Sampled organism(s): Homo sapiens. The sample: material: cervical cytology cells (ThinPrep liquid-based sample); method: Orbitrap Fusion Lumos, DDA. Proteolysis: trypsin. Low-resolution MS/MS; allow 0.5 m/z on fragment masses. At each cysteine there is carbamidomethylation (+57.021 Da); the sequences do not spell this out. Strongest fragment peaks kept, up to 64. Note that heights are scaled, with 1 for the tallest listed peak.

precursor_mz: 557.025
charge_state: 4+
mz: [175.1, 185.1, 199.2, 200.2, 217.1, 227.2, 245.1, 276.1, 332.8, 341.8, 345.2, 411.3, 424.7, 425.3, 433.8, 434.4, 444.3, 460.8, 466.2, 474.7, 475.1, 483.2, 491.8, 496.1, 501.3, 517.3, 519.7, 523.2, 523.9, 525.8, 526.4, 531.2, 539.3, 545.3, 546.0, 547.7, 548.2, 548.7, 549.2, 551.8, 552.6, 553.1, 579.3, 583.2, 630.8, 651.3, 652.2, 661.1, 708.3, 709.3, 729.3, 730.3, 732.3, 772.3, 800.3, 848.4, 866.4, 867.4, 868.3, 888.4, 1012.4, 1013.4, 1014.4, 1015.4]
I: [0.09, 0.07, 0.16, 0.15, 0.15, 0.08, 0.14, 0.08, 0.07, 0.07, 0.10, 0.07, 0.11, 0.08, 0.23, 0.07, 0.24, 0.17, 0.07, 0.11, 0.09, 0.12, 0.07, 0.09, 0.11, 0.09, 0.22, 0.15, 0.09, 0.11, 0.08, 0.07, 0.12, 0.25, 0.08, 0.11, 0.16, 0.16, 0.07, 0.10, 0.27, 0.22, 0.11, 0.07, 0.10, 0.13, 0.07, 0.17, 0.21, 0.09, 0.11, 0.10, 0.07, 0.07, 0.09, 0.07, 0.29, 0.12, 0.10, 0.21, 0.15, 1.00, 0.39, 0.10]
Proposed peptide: DEYKDCHLAQVPSHTVVAR
P(correct): 99%
PTMs: only the fixed ones; Chemical formula: C95H149N29O31S; Theoretical neutral mass: 2224.0695 Da; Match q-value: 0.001; Protein: Serotransferrin (TF, P02787); Location: 255-273; Organism: Homo sapiens; Measured neutral mass: 2224.071 Da; Order not fixed by the main ion series: D1-E2, Y3-D5, C6-L8, A9-Q10, V17-A18
Fragment matches:
| m/z | ion |
|---|---|
| 175.1 | y1 |
| 217.1 | a2 |
| 245.1 | b2 |
| 341.8 | y6^2+ |
| 345.2 | y3 |
| 433.8 | y8^2+ |
| 444.3 | y4 |
| 483.2 | y9^2+ |
| 531.2 | b8^2+ |
| 545.3 | y5 |
| 552.6 | parent-18^4+ |
| 630.8 | b10^2+ |
| 651.3 | b5 |
| 652.2 | b5 13C |
| 729.3 | b12^2+ |
| 772.3 | b13^2+ |
| 848.4 | y8-18 |
| 866.4 | y8 |
| 867.4 | y8 13C |